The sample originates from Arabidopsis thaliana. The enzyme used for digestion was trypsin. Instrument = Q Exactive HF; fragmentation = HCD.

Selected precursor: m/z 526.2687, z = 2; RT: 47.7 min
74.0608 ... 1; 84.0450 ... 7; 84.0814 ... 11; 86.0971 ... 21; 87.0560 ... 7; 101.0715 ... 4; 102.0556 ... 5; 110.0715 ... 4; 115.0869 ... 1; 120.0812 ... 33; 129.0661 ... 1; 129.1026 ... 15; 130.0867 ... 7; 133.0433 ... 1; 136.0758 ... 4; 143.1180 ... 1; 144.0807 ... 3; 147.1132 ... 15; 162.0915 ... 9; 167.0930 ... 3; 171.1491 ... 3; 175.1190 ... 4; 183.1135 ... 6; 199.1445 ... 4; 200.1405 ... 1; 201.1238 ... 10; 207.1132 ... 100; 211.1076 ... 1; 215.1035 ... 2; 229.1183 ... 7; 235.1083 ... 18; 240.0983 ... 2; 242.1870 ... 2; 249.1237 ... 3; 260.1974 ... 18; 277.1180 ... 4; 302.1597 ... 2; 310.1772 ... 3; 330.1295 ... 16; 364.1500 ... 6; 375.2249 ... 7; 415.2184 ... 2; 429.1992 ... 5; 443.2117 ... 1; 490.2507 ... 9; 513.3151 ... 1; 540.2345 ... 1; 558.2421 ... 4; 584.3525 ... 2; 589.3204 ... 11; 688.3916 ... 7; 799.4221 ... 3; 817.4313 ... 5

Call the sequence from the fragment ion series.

The precursor is at m/z 526.2687, its charge is 2+, and its neutral mass is 1050.523 Da.

y series | from C-terminus | start H2O + H+ (19.018):
y1 147.1132: +128.0954 = K
y2 260.1974: +113.0842 = L/I
y3 375.2249: +115.0275 = D
y4 490.2507: +115.0258 = D
y5 589.3204: +99.0697 = V
y6 688.3916: +99.0712 = V
y7 817.4313: +129.0397 = E
Mass difference, last y ion to MH+: 234.10 = a gap that could be A + Y, or F + S, or H + P

b series, read from the N-terminus, starting from a proton (1.007):
b2 235.1083: +234.1010 = a gap that could be A + Y, or F + S, or H + P
b3 364.1500: +129.0417 = E

So far the sequence reads [234.1010]EVVDDLK, with masses in place of the unread parts. I and L are not distinguished.

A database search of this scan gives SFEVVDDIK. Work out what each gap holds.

The gap of 234.1010 is SF, calculated 234.100.
Its calculated mass is 1050.523 Da, and the precursor gives 1050.523.

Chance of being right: 99%
Identified fragments: 207.1132 = a_2 | 120.0812 = Imm-F | 86.0971 = Imm-L/I | 235.1083 = b_2 | 260.1974 = y_2 | 330.1295 = internal VDD | 129.1026 = y_1-H2O | 147.1132 = y_1 | 589.3204 = y_5 | 84.0814 = Imm-K-NH3 | 201.1238 = internal EV-CO | 490.2507 = y_4 | 688.3916 = y_6 | 84.0450 = Imm-E-H2O | 130.0867 = y_1-NH3 | 229.1183 = internal EV | 375.2249 = y_3 | 364.1500 = b_3 | 429.1992 = internal VVDD | 102.0556 = Imm-E | 817.4313 = y_7 | 199.1445 = internal VV | 277.1180 = internal FE | 799.4221 = y_7-H2O | 249.1237 = internal FE-CO | 171.1491 = internal VV-CO | 215.1035 = internal VD | 242.1870 = y_2-H2O | 211.1076 = internal EV-H2O | 443.2117 = internal EVVD